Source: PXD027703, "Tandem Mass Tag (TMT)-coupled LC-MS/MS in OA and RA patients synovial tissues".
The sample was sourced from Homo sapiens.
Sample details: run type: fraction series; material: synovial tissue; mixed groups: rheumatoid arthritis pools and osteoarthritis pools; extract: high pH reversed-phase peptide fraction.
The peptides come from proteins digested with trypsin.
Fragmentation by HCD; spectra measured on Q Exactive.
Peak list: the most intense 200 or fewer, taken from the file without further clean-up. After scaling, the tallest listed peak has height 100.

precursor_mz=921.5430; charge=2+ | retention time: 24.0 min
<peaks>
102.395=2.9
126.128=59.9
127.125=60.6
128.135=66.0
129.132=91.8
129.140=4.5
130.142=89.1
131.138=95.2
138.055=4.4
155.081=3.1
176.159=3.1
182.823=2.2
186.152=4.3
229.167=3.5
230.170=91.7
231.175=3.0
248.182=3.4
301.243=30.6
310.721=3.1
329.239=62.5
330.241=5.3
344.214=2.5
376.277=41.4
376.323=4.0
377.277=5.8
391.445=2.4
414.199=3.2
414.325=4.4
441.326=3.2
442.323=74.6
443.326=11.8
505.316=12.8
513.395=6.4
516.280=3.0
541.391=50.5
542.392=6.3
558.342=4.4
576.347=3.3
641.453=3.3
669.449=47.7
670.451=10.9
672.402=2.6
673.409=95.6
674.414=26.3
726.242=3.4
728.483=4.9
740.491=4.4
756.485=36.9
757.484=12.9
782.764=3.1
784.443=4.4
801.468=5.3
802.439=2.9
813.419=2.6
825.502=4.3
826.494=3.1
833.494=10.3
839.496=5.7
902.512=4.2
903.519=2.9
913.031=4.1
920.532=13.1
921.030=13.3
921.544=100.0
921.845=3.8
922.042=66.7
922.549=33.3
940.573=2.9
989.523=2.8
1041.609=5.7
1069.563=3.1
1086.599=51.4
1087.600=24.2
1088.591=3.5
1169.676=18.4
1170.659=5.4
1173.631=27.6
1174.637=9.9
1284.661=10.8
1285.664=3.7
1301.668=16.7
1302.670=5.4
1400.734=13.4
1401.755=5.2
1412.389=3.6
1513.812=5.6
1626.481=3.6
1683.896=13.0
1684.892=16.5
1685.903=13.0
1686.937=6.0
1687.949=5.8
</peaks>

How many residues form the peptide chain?
Residues: 13.

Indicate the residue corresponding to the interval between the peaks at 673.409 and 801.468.
They sit 128.059 apart, and that matches glutamine (Q) (residue mass 128.059).

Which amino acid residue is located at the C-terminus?
Lysine, written K.

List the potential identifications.
[TMT6plex]-VLVQSPSTQPAEK[TMT6plex]
How sure: high
Lower-ranked matches: nothing close

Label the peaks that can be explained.
m/z 921.54: precursor^2
m/z 673.41: y4
m/z 131.14: reporter
m/z 129.13: reporter
m/z 230.17: whole tag
m/z 130.14: reporter
m/z 442.32: b2
m/z 922.04: precursor^2 iso1
m/z 128.14: reporter
m/z 329.24: b1
m/z 127.13: reporter
m/z 126.13: reporter
m/z 1086.60: y8
m/z 541.39: b3
m/z 669.45: b4
m/z 376.28: y1
m/z 756.49: b5
m/z 922.55: precursor^2 iso2
m/z 301.24: a1
m/z 1173.63: y9
m/z 674.41: y4 iso1
m/z 1087.60: y8 iso1
m/z 1169.68: b9
m/z 1301.67: y10
m/z 1400.73: y11
m/z 757.48: b5 iso1
m/z 505.32: y2
m/z 443.33: b2 iso1
m/z 670.45: b4 iso1
m/z 1284.66: y10-NH3
m/z 1174.64: y9 iso1
m/z 513.40: a3
m/z 542.39: b3 iso1
m/z 377.28: y1 iso1
m/z 1041.61: b8
m/z 1302.67: y10 iso1
m/z 330.24: b1 iso1
m/z 801.47: y5
m/z 728.48: a5
m/z 129.14: reporter
m/z 414.33: a2
m/z 558.34: y3-H2O
m/z 784.44: y5-NH3
m/z 902.51: y6
m/z 913.03: precursor-NH3^2
m/z 1285.66: y10-NH3 iso1
m/z 576.35: y3
m/z 641.45: a4
m/z 414.20: internal-PSTQ
m/z 1069.56: y8-NH3
m/z 231.18: whole tag iso1
m/z 903.52: y6 iso1
m/z 940.57: b7

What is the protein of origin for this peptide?
Matrix-remodeling-associated protein 5 (MXRA5, Q9NR99), residues 570 to 582.